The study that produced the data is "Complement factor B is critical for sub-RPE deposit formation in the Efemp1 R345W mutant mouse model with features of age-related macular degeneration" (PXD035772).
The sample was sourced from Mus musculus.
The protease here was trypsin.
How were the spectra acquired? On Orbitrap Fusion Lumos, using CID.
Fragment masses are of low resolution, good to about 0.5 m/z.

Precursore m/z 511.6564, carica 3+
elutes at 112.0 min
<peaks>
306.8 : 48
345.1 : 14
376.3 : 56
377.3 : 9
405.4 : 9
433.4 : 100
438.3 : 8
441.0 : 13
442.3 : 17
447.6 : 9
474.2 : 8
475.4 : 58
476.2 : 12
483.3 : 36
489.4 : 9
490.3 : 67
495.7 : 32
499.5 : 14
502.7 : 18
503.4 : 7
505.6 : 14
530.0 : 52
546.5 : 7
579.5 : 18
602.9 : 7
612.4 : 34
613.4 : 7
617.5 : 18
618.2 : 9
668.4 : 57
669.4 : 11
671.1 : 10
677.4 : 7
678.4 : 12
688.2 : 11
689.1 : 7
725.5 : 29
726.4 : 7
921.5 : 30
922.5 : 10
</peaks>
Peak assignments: y3(2+) 306.8, y1 376.3, y1+i 377.3, y6(2+) 433.4, b2 442.3, y2 475.4, y2+i 476.2, b8(2+) 530.0, y8(2+) 546.5, b9(2+) 579.5, y9(2+) 602.9, y3 612.4, y3+i 613.4, b4 668.4, b4+i 669.4, b5 725.5, b5+i 726.4, b7 921.5, b7+i 922.5
Proposed peptides:
* (+229.16)-VLPEGPVHVK(+229.16) (99%)
Formula: C66[13C]8H123N15[15N]2O17
Calculated monoisotopic mass: 1531.9492 Da
Precursor error: -1.2 ppm
Backbone bonds with an ion: 7 of 9
Cleavage: one end was not made by the enzyme
Order not fixed by the main ion series: P3-E4, P6-V7